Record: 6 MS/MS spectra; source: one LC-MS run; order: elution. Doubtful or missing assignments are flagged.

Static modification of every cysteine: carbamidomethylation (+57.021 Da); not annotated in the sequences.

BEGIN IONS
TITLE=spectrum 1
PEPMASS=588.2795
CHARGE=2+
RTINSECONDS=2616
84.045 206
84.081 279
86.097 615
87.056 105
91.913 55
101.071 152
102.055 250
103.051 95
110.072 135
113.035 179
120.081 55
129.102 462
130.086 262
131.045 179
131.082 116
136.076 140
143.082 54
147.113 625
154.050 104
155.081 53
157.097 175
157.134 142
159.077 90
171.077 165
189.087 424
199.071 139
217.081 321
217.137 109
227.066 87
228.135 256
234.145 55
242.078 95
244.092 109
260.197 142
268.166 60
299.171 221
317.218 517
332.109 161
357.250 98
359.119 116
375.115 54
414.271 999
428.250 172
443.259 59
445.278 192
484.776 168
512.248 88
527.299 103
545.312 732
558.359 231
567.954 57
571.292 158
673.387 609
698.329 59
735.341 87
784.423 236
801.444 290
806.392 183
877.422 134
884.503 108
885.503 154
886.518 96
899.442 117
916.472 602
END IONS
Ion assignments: 147.113 is y1 +K; 260.197 is y2 +L; 317.218 is y3 +G; 445.278 is y4 +Q; 558.359 is y5 +L; 673.387 is y6 +D; 801.444 is y7 +Q; 916.472 is y8 +D; 131.045 is b1 +[Carbamyl]-S; 375.115 is b3 +ED; 129.102 is y1-H2O; 130.086 is y1-NH3; 428.250 is y4-NH3; 784.423 is y7-NH3; 899.442 is y8-NH3; 242.078 is b2-H2O; 103.051 is a1; 299.171 is internal LQG; 359.119 is internal DQD; 84.045 is immonium E-H2O; 84.081 is immonium K-NH3; 86.097 is immonium L/I; 101.071 is immonium Q; 102.055 is immonium E
Proposed peptides:
1. [Carbamyl]-SEDQDLQGLK	very strong, 99%
Error: -1.8 ppm
Intensity explained: 51%
Taxon: Homo sapiens

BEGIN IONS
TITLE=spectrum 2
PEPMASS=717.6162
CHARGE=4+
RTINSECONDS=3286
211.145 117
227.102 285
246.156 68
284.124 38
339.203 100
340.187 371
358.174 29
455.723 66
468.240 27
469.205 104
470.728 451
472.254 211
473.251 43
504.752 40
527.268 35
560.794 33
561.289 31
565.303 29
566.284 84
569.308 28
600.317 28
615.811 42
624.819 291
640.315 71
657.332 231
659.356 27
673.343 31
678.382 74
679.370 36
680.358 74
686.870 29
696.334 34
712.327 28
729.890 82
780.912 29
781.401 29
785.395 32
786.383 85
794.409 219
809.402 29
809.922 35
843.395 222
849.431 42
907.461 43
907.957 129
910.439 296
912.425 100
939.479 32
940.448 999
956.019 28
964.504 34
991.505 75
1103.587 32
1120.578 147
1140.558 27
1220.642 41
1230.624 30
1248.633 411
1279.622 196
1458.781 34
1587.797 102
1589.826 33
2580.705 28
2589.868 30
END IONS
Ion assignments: 246.156 is y2 +AR; 472.254 is y4 +PE; 600.317 is y5 +Q; 657.332 is y6 +G; 786.383 is y7 +E; 843.395 is y8 +G; 940.448 is y9 +P; 470.728 is y9++; 527.268 is y10++ +L; 1279.622 is y12 +PE; 640.315 is y12++; 809.922 is y15++ +PLE; 680.358 is b6; 781.401 is b7 +T; 910.439 is b8 +E; 455.723 is b8++; 1120.578 is b10 +PI; 560.794 is b10++; 1248.633 is b11 +Q; 624.819 is b11++; 673.343 is b12++ +P; 1458.781 is b13 +L; 729.890 is b13++; 1587.797 is b14 +E; 794.409 is b14++; 907.461 is b16++ +PE; 358.174 is y3-NH3; 696.334 is y13-NH3++; 1230.624 is b11-H2O; 615.811 is b11-H2O++; 785.395 is b14-H2O++; 1220.642 is a11; 211.145 is internal PI; 227.102 is internal EP; 284.124 is internal PGE; 339.203 is internal PIQ; 340.187 is internal EPI; 469.205 is internal PGEGQ; 566.284 is internal PLEPE; 678.382 is internal PIQPLE; 679.370 is internal PLEPEL; 907.957 is b16++ isotope
Proposed peptides:
1. ERGHTVTEPIQPLEPELPGEGQPEAR selected as M+1	strong, 90%
Intensity explained: 88%
Taxon: Homo sapiens

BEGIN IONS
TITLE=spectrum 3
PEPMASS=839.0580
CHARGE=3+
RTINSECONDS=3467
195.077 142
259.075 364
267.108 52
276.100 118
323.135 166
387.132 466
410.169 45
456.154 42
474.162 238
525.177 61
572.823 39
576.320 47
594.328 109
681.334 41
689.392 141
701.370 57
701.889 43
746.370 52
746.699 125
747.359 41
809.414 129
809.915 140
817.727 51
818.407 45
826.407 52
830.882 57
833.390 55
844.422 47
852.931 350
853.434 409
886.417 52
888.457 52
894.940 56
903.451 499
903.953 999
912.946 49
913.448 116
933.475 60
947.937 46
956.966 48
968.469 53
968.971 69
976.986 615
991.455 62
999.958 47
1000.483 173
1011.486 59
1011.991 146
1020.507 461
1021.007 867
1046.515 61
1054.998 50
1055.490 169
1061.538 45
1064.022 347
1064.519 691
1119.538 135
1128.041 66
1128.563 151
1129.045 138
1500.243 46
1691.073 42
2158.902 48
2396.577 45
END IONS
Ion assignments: 572.823 is y9++; 701.370 is y11++ +QE; 809.414 is y13++ +SE; 852.931 is y14++ +S; 903.451 is y15++ +T; 976.986 is y16++ +F; 1020.507 is y17++ +S; 1064.022 is y18++ +S; 1128.041 is y19++ +Q; 844.422 is y14-NH3++; 894.940 is y15-NH3++; 968.469 is y16-NH3++; 1011.486 is y17-H2O++; 1011.991 is y17-NH3++; 1055.490 is y18-NH3++; 1119.538 is y19-NH3++; 1054.998 is b18-NH3++; 833.390 is precursor-NH3+++; 809.915 is y13++ isotope; 853.434 is y14++ isotope; 903.953 is y15++ isotope; 968.971 is y16-NH3++ isotope; 1021.007 is y17++ isotope; 1064.519 is y18++ isotope
Proposed peptides:
1. Q[Deamidated]MQSSFTSSEQELERLRSENK	weak, 50%
2. QMQSSFTSSEQELERLRSENK selected as M+1	very weak, 25%
3. QMQ[Deamidated]SSFTSSEQELERLRSENK	very weak, 10%
Taxon: Homo sapiens

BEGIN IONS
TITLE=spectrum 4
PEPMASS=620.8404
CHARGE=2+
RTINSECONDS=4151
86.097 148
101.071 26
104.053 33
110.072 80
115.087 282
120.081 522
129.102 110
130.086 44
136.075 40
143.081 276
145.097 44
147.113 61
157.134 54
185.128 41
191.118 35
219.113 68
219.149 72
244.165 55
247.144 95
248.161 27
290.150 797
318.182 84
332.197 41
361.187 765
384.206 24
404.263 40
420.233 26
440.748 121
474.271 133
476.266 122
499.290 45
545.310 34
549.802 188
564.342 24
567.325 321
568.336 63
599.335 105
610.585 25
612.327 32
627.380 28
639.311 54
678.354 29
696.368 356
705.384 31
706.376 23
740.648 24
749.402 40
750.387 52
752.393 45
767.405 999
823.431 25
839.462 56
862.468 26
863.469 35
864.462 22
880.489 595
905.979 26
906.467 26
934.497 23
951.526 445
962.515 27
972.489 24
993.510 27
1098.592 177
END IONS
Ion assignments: 147.113 is y1 +K; 248.161 is y2 +T; 404.263 is y3 +R; 567.325 is y4 +Y; 696.368 is y5 +E; 767.405 is y6 +A; 384.206 is y6++; 880.489 is y7 +L; 440.748 is y7++; 951.526 is y8 +A; 476.266 is y8++; 1098.592 is y9 +F; 549.802 is y9++; 143.081 is b1 +[Carbamyl]-V; 290.150 is b2 +F; 361.187 is b3 +A; 474.271 is b4 +L; 545.310 is b5 +A; 993.510 is b8 +EYR; 129.102 is y1-H2O; 130.086 is y1-NH3; 678.354 is y5-H2O; 863.469 is y7-NH3; 934.497 is y8-NH3; 115.087 is a1; 612.327 is precursor-NH3++; 157.134 is internal AL-CO; 185.128 is internal AL; 191.118 is internal FA-CO; 219.113 is internal FA; 332.197 is internal FAL; 86.097 is immonium L/I; 120.081 is immonium F; 136.075 is immonium Y
Proposed peptides:
1. [Carbamyl]-VFALAEYRTK	very strong, 99%
Error: +4.1 ppm
Intensity explained: 84%
Taxon: Homo sapiens

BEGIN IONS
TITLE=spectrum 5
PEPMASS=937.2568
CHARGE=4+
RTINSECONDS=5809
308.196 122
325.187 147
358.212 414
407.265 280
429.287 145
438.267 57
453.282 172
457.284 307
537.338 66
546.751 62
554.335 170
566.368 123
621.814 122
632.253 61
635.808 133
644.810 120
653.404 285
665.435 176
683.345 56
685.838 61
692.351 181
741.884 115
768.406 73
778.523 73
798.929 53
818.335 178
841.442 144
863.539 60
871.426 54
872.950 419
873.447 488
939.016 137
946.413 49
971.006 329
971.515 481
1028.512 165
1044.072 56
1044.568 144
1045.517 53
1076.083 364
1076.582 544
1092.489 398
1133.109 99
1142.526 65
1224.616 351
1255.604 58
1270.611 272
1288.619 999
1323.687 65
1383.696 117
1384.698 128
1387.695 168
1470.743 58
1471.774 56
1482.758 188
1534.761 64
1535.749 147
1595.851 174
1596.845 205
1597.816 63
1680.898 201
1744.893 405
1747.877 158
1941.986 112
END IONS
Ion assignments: 1092.489 is y8; 546.751 is y8++; 1288.619 is y10 +PV; 644.810 is y10++; 1387.695 is y11 +V; 1534.761 is y12 +F; 1744.893 is y14 +PI; 872.950 is y14++; 971.006 is y16++ +PV; 1076.083 is y18++ +PI; 632.253 is b6; 818.335 is b7 +W; 946.413 is b8 +K; 1270.611 is b11 +PQV; 635.808 is b11++; 1383.696 is b12 +I; 692.351 is b12++; 1482.758 is b13 +V; 741.884 is b13++; 1595.851 is b14 +L; 1224.616 is y10-CH4SO; 1323.687 is y11-CH4SO; 685.838 is y11-NH3++; 1680.898 is y14-CH4SO; 939.016 is y16-CH4SO++; 683.345 is b12-H2O++; 308.196 is internal PIP; 325.187 is internal PQV; 358.212 is internal PIF; 407.265 is internal PIPV; 453.282 is internal KPQV; 457.284 is internal VPIF; 537.338 is internal PQVIV; 554.335 is internal PVPIF; 653.404 is internal PVPIFV; 873.447 is y14++ isotope; 971.515 is y16++ isotope; 1076.582 is y18++ isotope; 1384.698 is b12 isotope; 1596.845 is b14 isotope
Proposed peptides:
1. GSQTEEWKPQVIVLPIPVPIFVPVPM[Oxidation]HLYCQK	strong, 90%
Error: +5.5 ppm
Intensity explained: 80%
Taxon: Homo sapiens

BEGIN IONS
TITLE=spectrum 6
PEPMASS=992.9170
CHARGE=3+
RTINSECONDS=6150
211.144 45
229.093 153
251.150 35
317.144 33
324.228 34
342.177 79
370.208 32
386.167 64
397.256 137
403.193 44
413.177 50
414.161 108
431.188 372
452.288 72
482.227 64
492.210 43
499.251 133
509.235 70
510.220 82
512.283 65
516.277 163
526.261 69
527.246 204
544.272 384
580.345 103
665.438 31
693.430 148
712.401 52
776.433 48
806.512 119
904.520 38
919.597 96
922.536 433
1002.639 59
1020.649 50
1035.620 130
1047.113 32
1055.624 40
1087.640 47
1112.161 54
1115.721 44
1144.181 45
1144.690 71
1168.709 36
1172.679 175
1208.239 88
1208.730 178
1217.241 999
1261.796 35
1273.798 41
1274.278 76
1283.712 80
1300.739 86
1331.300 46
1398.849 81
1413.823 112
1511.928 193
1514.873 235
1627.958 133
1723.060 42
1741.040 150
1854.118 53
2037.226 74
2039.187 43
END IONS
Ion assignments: 397.256 is y3 +HLK; 512.283 is y4 +D; 712.401 is y6 +TV; 922.536 is y8 +PL; 1035.620 is y9 +L; 1172.679 is y10 +H; 1300.739 is y11 +Q; 1413.823 is y12 +L; 1514.873 is y13 +T; 1627.958 is y14 +L; 1741.040 is y15 +L; 1854.118 is y16 +I; 1055.624 is y18++ +QQ; 1112.161 is y19++ +L; 1168.709 is y20++ +L; 1217.241 is y21++ +P; 317.144 is b3 +TTN; 431.188 is b4 +N; 544.272 is b5 +I; 904.520 is y8-H2O; 1283.712 is y11-NH3; 1047.113 is y18-NH3++; 1208.239 is y21-H2O++; 1208.730 is y21-NH3++; 413.177 is b4-H2O; 414.161 is b4-NH3; 526.261 is b5-H2O; 527.246 is b5-NH3; 403.193 is a4; 516.277 is a5; 211.144 is internal IP; 229.093 is internal NN; 251.150 is internal HL; 324.228 is internal IPL; 342.177 is internal NNI; 370.208 is internal LQQ; 452.288 is internal PLLQ; 580.345 is internal PLLQQ; 693.430 is internal PLLQQI
Proposed peptides:
1. TTNNIPLLQQILLTLQHLPLTVDHLK	very strong, 99%
Error: +4.0 ppm
Intensity explained: 76%
Taxon: Homo sapiens

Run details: Material from Homo sapiens was analysed. The study identifies SUMO-2 target proteins whose SUMOylation changes under replication stress in human cells. U2OS cells expressing His10-SUMO-2 were treated with hydroxyurea for 0, 2 or 24 hours, with parental U2OS cells as purification control, in five biological replicates; a site-specific approach mapped SUMO-2 acceptor lysines. Sample conditions: strain: U2OS; treatment: hydroxyurea; time: 2 h; extract: His10-SUMO-2 conjugate purification (denaturing). The proteins underwent trypsin digestion. Acquired with HCD fragmentation.